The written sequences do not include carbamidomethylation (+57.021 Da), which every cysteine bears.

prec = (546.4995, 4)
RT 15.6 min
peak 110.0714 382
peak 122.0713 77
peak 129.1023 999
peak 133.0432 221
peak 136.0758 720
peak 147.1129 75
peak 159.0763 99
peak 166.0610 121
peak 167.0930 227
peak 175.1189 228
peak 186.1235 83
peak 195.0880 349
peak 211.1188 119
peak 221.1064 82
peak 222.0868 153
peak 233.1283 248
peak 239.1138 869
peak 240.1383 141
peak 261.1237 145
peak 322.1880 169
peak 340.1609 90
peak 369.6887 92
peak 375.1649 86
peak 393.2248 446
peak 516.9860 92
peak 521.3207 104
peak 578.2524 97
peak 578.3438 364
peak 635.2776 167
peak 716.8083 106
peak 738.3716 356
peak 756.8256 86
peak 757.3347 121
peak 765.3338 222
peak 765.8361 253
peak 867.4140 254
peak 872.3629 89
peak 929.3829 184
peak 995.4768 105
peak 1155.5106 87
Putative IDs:
1. THTGEKPYNCQECGKAFR (99%)
Mods: only the fixed ones; Chemical formula: C91H139N29O30S2; Calculated monoisotopic mass: 2181.9684 Da; Error: +0.2 ppm; Precursor neutral mass: 2181.969 Da; Stretches of unproven order: T1-H2, G4-K6
Ion assignments: H immonium 110.0714; C(cam) immonium 133.0432; Y immonium 136.0758; internal-TG 159.0763; y1 175.1189; internal-GK 186.1235; a2 211.1188; b2-H2O 221.1064; internal-PY-CO 233.1283; b2 239.1138; internal-PY 261.1237; y2 322.1880; b3 340.1609; y6 2+ 369.6887; internal-PYN 375.1649; y3 393.2248; y4 521.3207; y9 2+ 578.2524; y5 578.3438; y10 2+ 635.2776; y11 2+ 716.8083; y6 738.3716; y12-NH3 2+ 756.8256; y12 2+ 765.3338; y12 2+ M+1 765.8361; y7 867.4140; y8 995.4768; y9 1155.5106

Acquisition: Recorded for this sample: run type: standard. MS2 fragmentation method: HCD. Material: synthetic peptides.